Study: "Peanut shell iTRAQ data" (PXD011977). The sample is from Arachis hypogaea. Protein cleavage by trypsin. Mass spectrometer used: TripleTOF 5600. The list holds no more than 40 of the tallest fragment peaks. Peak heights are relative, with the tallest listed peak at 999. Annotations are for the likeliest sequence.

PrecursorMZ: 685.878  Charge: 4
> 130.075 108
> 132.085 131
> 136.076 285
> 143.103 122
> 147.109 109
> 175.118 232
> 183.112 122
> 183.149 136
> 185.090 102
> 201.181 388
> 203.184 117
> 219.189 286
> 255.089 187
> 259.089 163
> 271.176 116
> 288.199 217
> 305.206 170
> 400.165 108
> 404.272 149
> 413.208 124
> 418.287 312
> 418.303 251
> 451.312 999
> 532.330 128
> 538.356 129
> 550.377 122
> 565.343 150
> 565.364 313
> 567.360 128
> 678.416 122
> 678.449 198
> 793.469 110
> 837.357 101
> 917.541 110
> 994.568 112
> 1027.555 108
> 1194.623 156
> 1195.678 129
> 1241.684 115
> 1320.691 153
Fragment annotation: 451.312: y(1), 550.377: y(2), 793.469: y(4), 1320.691: y(9), 418.303: b(1), 565.364: b(2), 678.449: b(3), 994.568: b(6)
Rank 1: [iTRAQ8plex]-LFITSQAEIIPSLDDENVK[iTRAQ8plex] [0.90]
PTMs: an iTRAQ 8-plex tag on the N-terminus and an iTRAQ 8-plex tag on K19; Calculated monoisotopic mass: 2739.5156 Da; Share of listed intensity explained: 31%; Bonds covered: 8 of 18